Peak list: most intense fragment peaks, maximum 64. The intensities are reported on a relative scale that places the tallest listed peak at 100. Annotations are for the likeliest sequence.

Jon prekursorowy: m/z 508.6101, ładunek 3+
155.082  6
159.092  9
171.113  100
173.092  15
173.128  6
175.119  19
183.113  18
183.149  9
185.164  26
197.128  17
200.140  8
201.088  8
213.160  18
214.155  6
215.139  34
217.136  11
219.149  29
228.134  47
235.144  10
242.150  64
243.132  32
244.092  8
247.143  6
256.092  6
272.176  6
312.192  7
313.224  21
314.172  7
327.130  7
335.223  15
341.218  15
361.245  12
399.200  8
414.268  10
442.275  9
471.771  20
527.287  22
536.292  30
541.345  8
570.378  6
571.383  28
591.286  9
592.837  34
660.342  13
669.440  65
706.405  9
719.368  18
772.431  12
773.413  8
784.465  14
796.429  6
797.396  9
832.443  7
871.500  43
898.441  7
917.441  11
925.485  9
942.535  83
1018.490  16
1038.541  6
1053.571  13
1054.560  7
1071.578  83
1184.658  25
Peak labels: b2-H2O = 155.082; b2 = 173.092; y1 = 175.119; y7++ = 399.200; y6 = 660.342; y7 = 797.396; y8 = 898.441
Peptide candidates: {"TAQVLLTHADLADR": 0.90}
Modifications: none
Chemical formula: C65H110N20O22
Theoretical neutral mass: 1522.8104 Da
Precursor mass error: -1.2 ppm
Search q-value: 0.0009
From protein: Glutamate 5-kinase (proB, Q1LIQ1)
Precursor neutral mass: 1522.808 Da
Residues whose order the peaks leave open: T1-A2, Q3-L6, A9-D13
Probably co-isolated: LGAVIEASDVRPAVK [z=3] - b2 = 171.113; b3 = 242.150; b4 = 341.218; y5 = 570.378; y6 = 669.440; y7 = 784.465; y8 = 871.500; y9 = 942.535; y10 = 1071.578

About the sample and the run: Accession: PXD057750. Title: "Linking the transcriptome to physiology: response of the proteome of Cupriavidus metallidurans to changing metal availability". Sample: Cupriavidus metallidurans CH34. The sample: medium: Tris-buffered mineral salt medium with sodium gluconate. Protease for the digest: trypsin. Peptides were fragmented with HCD and the spectra were recorded on Orbitrap Exploris 480.